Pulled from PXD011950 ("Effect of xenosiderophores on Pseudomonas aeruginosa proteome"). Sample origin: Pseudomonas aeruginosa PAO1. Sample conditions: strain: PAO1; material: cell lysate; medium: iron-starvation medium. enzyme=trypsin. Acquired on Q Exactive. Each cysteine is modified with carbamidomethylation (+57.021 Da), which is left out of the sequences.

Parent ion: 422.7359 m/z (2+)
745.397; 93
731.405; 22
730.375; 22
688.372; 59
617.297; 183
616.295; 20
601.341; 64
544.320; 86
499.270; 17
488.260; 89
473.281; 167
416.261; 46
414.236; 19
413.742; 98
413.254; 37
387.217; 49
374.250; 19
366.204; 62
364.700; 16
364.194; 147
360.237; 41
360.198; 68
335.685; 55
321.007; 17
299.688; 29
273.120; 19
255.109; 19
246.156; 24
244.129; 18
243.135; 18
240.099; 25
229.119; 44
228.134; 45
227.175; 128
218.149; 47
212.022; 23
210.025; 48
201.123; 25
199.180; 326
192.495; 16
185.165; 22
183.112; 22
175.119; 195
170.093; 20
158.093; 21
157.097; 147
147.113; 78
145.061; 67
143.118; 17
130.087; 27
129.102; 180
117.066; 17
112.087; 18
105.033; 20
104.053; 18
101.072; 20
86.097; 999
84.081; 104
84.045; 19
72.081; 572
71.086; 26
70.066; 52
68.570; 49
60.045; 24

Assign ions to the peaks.
175.119 y1+ +R
416.261 y4+ +GAL
473.281 y5+ +G
544.320 y6+ +A
601.341 y7+ +G
688.372 y8+ +S
745.397 y9+ +G
157.097 b2+ +VG
244.129 b3+ +S
158.093 y1-NH3+
335.685 y8-H2O++
364.194 y9-H2O++
129.102 a2+
117.066 GS-CO internal
145.061 GS internal
273.120 GSGA internal
60.045 S immonium
72.081 V immonium
86.097 L/I immonium
112.087 R-NH3 immonium

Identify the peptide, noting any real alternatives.
1) VGSGAGGALR (99%)

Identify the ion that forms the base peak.
m/z 86.097 corresponds to L/I immonium, i.e. the immonium ion of leucine or isoleucine.